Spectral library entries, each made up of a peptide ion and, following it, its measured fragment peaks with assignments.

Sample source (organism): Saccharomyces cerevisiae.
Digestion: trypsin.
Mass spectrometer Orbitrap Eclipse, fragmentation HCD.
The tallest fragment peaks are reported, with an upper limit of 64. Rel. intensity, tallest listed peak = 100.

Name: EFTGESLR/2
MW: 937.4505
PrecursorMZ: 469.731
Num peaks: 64
159.076 8
166.061 8
175.119 39 y1
181.641 8
186.090 7
187.071 6
187.107 6
201.124 11
207.124 12
227.102 7
231.113 38
235.118 33
249.095 5
249.123 42 a2
259.108 11 b2-H2O
277.118 6 b2
288.203 14 y2
302.098 9
331.679 6 y6++
342.144 7
360.158 6 b3-H2O
371.170 13
375.182 6
375.234 45 y3
387.271 9
393.187 7
396.202 5 y7-H2O++
399.162 11
442.717 6
445.745 9
450.735 5
451.723 8
454.751 36
459.743 52
485.761 5
486.266 6 y4-H2O
494.271 37
501.239 14
503.276 56
527.248 6
536.212 7
540.794 7
548.250 8
561.298 97 y5
590.329 10
593.229 6
595.280 10
596.307 16
613.364 41
644.331 6 y6-H2O
644.815 20
645.315 27 y6-NH3
653.821 52
662.344 90 y6
672.328 6
708.357 6
714.410 18
753.407 10
767.345 10
771.433 100
796.390 7
809.417 6 y7
908.492 25
1005.540 15
Confidence in the match: 0.99

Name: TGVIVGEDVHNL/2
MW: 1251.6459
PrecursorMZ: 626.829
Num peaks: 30
159.075 16 b2
181.632 47
185.164 14 int(VI-CO)
213.123 17
213.159 12 int(VI)
230.149 9 a3
241.430 7
258.144 87 b3
312.195 9
336.843 8
343.232 13 a4
371.227 33 b4
383.203 43 y3
442.304 13 a5
470.296 11 b5
510.229 10
538.222 13
539.238 12
597.296 9 y5
726.344 13 y6
739.336 13
751.335 17
766.346 11
783.360 100 y7
882.427 74 y8
995.512 36 y9
1073.767 11
1191.026 11
1298.033 10
1462.056 10
Confidence in the match: 0.99

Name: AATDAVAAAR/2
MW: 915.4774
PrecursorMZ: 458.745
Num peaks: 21
154.028 27
167.540 33
181.640 84
185.164 39
261.532 29
273.130 36
316.982 33
388.231 87 y4
428.475 33
448.452 32
473.175 38
487.299 80 y5
558.336 100 y6
582.788 32
590.738 31
673.365 84 y7
774.413 94 y8
780.392 35
830.523 31
838.913 32
1473.409 34
Confidence in the match: 0.99

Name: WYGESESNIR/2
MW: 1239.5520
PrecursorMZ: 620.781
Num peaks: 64
156.080 3
157.132 6
159.091 20 imm. W
170.059 6
173.128 4
175.117 7 y1
181.638 8
185.128 3
200.138 9 int(NI-CO)
201.122 7
202.051 2
203.101 5
204.731 2
215.134 2
219.078 4
228.133 3 int(NI)
250.122 6
260.106 4
277.132 3
288.203 3 y2
305.127 18
319.166 5
322.154 37 a2
333.122 6
334.107 4
350.147 7 b2
372.222 8
390.144 4
393.150 2
406.203 10
471.220 8
482.216 5
483.227 5
489.275 11 y4
490.225 4
519.287 5
520.290 6
562.980 3
563.760 4
580.583 3
612.287 5
612.773 5
618.320 9 y5
632.370 6
633.371 7
687.354 3
705.351 27 y6
777.410 12
780.396 3
794.403 4
816.394 3
834.393 10 y7
844.372 3
891.414 100 y8
940.456 4
941.431 12
990.472 4
991.473 7
1012.473 11
1021.469 8
1040.488 3
1054.478 35 y9
1062.495 4
1126.517 6
Confidence in the match: 0.99

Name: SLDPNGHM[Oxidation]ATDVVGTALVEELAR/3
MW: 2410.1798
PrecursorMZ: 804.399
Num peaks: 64
173.128 20 a2
181.623 10
181.643 24
187.144 10
199.180 52
201.123 12 b2
212.102 11
214.118 15
226.154 16
227.175 25
244.165 71
271.139 12
285.157 13
316.149 14 b3
353.219 10
384.222 16
398.238 22
452.286 10
469.316 9
470.199 10 b9++
488.280 15 y4
497.309 14
578.242 17 b11++
581.332 12
587.340 25
587.842 40
599.355 11
613.776 11
617.324 40 y5
627.347 12
627.773 15 b12++
644.383 15
712.434 13
716.391 50 y6
722.419 10
750.937 23
806.462 19
829.476 53 y7
840.332 12
849.495 18
849.982 15
850.488 46
900.512 28 y8
907.036 19
930.515 21
931.517 22
939.391 10 b9
957.553 44
958.541 10
1001.560 13 y9
1040.565 13 y10-H2O
1058.581 70 y10
1092.612 14
1155.455 19 b11
1157.653 27 y11
1173.671 80
1174.674 100
1176.665 10
1254.544 21 b12
1286.755 17
1287.759 29
1456.818 18
1500.866 29
1699.963 10
Confidence in the match: 0.99